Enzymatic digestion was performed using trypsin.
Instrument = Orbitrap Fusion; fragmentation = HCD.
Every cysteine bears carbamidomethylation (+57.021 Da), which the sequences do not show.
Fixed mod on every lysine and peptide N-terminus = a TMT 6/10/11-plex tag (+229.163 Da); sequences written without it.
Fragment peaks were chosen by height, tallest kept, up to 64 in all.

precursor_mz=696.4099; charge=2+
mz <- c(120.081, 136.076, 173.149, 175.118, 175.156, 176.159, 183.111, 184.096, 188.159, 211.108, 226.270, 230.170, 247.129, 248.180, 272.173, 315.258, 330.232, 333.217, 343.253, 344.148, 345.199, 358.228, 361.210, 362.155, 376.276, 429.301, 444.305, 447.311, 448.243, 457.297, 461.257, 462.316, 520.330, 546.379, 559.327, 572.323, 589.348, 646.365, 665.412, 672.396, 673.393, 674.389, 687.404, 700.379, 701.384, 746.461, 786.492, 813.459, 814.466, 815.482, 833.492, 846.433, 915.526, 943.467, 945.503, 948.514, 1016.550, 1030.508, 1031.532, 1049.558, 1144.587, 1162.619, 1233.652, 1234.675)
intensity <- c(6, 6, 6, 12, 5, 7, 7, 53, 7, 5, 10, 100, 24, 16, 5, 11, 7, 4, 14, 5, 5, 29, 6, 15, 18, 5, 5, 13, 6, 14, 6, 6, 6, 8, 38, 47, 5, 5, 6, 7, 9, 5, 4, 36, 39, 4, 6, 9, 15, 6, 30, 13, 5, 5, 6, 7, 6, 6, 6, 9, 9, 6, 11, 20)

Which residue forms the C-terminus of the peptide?
K, lysine.

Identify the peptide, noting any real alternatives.
- LTN(+0.98)SAEVAK (99%)

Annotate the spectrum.
376.276	y1
447.311	y2
546.379	y3
746.461	y5
833.492	y6
948.514	y7
1049.558	y8
343.253	b1
444.305	b2
559.327	b3
646.365	b4
846.433	b6
945.503	b7
1016.550	b8
429.301	y2-H2O
815.482	y6-H2O
700.379	b5-NH3
315.258	a1
687.404	precursor-H2O++
230.170	intact tag